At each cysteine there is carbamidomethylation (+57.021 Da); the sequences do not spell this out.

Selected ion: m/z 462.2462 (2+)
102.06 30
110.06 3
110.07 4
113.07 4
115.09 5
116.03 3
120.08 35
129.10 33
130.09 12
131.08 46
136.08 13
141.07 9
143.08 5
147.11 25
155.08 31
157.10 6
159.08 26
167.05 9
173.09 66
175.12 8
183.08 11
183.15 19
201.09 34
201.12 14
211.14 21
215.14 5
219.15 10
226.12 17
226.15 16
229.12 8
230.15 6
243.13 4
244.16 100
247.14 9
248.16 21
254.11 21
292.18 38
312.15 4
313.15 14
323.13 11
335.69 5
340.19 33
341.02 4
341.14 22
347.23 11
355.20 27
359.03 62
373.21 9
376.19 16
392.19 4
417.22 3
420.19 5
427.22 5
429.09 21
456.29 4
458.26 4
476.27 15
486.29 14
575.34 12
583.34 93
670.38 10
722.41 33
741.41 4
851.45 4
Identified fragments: imm(E) (102.06), y1-H2O (129.10), y1-NH3 (130.09), y1 (147.11), a2 (155.08), b2 (183.08), a3 (226.12), y2-H2O (226.15), y2 (244.16), b3 (254.11), y5²⁺ (292.18), a4 (313.15), b4-H2O (323.13), y6²⁺ (335.69), internal PLE (340.19), b4 (341.14), y3-H2O (355.20), y3 (373.21), b5-H2O (420.19), internal SPLE (427.22), y4 (486.29), y5 (583.34), y6 (670.38), y7 (741.41)
Leading candidate: [Gln->pyro-Glu]-QAASPLEPK
Est. probability: 99%
Modifications: cyclisation to pyroglutamate on the N-terminus; Chemical formula: C41H66N10O14; Precursor error: +2.0 ppm; Intensity explained: 50%; Source protein: Nuclear mitotic apparatus protein 1 (NUMA1, Q14980); Taxon: Homo sapiens; Measured neutral mass: 922.478 Da; Residues the ladder does not order: Q1-A2

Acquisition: The sample comes from Homo sapiens. The sample: method: strong cation exchange fractionation; extract: strong cation exchange peptide fraction; fraction: SCX fraction 2. The protease here was trypsin. Fragmentation was carried out by HCD.